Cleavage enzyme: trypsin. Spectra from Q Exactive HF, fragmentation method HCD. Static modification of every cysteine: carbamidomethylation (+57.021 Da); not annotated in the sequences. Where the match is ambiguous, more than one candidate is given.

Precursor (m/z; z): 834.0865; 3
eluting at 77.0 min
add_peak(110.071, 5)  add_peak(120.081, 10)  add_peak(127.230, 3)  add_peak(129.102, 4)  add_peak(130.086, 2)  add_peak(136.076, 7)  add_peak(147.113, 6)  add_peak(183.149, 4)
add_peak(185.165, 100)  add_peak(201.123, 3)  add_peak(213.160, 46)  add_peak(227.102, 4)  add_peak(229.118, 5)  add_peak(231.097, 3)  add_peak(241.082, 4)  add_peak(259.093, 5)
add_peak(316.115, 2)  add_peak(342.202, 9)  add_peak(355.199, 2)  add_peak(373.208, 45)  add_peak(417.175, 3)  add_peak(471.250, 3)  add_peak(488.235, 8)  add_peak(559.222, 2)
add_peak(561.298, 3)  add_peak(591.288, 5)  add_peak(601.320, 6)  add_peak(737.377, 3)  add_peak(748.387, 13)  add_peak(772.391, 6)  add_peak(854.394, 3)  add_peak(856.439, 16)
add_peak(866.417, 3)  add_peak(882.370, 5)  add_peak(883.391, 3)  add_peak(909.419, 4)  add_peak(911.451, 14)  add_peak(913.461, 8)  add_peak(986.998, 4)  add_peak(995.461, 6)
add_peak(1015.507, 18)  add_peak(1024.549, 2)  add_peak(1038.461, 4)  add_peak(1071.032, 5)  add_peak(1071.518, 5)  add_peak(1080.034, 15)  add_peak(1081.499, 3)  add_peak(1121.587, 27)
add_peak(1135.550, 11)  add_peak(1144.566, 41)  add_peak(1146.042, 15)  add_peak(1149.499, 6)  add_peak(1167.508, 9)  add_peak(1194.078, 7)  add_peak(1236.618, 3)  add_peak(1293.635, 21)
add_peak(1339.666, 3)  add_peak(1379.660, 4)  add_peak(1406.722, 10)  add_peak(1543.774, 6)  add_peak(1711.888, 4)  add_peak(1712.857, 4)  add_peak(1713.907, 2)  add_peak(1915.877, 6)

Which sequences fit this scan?
LVEEGFNPAHIGDPLYFLDPEK
Conf.: very high, 99%

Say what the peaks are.
y1+ +K = 147.11 | y3+ +PE = 373.21 | y4+ +D = 488.24 | y5+ +L = 601.32 | y6+ +F = 748.39 | y7+ +Y = 911.45 | y9+ +PL = 1121.59 | y9++ = 561.30 | y10+ +D = 1236.62 | y11+ +G = 1293.64 | y12+ +I = 1406.72 | y13+ +H = 1543.77 | y13++ = 772.39 | y15+ +PA = 1711.89 | y15++ = 856.44 | y16++ +N = 913.46 | y17++ +F = 987.00 | y18++ +G = 1015.51 | y19++ +E = 1080.03 | y21++ +VE = 1194.08 | b2+ +LV = 213.16 | b3+ +E = 342.20 | b4+ +E = 471.25 | b13+ = 1379.66 | y1-H2O+ = 129.10 | y1-NH3+ = 130.09 | y3-H2O+ = 355.20 | y19-H2O++ = 1071.03 | y19-NH3++ = 1071.52 | y20-H2O++ = 1135.55 | a2+ = 185.17 | int(VE-CO) = 201.12 | int(PE) = 227.10 | int(VE) = 229.12 | int(EE-CO) = 231.10 | int(EE-H2O) = 241.08 | int(EE) = 259.09 | int(EEG) = 316.12 | int(PAHIGD) = 591.29 | imm H = 110.07 | imm F = 120.08 | imm Y = 136.08